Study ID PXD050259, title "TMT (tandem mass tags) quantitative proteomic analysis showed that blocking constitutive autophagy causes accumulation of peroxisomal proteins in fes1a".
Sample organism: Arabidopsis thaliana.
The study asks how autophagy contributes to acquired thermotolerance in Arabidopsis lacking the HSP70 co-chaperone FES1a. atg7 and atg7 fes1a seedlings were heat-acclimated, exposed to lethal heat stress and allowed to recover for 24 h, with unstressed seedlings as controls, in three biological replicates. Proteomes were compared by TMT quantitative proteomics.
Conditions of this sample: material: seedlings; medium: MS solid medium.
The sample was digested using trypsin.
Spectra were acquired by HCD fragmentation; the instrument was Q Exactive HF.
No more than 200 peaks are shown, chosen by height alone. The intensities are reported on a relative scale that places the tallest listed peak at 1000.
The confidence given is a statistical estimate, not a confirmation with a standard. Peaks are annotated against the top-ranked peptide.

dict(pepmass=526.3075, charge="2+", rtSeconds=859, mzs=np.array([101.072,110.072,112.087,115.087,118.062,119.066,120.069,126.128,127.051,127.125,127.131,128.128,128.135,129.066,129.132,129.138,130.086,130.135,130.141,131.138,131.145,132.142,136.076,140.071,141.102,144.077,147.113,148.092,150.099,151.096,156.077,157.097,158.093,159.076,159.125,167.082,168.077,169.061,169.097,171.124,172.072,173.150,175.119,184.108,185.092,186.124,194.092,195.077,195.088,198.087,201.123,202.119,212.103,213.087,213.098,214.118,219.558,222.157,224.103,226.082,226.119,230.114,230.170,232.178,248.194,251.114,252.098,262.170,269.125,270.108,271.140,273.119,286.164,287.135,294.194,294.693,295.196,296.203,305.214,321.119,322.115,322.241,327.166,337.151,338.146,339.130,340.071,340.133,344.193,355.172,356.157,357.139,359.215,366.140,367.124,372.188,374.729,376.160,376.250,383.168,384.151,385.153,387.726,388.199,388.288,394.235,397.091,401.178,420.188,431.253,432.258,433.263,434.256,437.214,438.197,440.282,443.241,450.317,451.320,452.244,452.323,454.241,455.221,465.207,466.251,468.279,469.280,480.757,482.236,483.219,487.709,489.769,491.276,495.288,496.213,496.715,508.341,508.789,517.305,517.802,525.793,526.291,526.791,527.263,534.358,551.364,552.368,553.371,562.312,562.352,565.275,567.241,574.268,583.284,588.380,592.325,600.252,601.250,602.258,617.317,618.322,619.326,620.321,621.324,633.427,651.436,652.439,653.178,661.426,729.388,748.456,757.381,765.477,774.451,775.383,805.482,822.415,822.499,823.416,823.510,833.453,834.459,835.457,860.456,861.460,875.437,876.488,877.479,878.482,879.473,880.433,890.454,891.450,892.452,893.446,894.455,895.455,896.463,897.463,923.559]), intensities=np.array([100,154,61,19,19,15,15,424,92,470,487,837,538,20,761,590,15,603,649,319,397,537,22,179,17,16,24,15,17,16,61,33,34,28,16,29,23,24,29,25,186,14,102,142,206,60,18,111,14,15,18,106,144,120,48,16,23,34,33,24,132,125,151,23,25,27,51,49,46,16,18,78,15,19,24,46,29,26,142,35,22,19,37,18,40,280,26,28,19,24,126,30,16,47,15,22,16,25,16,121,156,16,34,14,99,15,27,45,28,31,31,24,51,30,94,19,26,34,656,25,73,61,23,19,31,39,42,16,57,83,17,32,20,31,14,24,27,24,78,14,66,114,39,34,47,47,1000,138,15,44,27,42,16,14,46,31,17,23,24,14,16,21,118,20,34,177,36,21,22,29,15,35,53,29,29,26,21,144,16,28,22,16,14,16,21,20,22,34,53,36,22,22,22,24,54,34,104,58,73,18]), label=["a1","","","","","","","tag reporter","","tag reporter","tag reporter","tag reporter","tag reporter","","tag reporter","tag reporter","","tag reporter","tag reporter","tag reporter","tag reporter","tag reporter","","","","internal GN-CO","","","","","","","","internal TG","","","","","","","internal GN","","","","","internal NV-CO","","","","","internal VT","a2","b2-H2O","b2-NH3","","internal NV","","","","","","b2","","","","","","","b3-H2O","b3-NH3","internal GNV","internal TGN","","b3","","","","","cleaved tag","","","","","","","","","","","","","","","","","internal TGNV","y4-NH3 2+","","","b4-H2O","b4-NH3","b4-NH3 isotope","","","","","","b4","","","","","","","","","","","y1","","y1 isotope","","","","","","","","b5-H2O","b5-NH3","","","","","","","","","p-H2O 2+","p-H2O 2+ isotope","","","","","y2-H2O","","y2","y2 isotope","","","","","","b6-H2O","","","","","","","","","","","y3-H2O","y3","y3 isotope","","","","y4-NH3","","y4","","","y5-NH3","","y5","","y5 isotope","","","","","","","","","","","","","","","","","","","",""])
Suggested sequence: QTGNVTK[TMTpro] 99%
Modified residues: a TMTpro tag on K7
Elemental formula: C38[13C]7H79N11[15N]2O15
Calculated mass: 1050.5994 Da
Explained intensity: 65%
Bond coverage: 5 of 6
Precursor neutral mass: 1050.600 Da
Order taken from the database: Q1-T2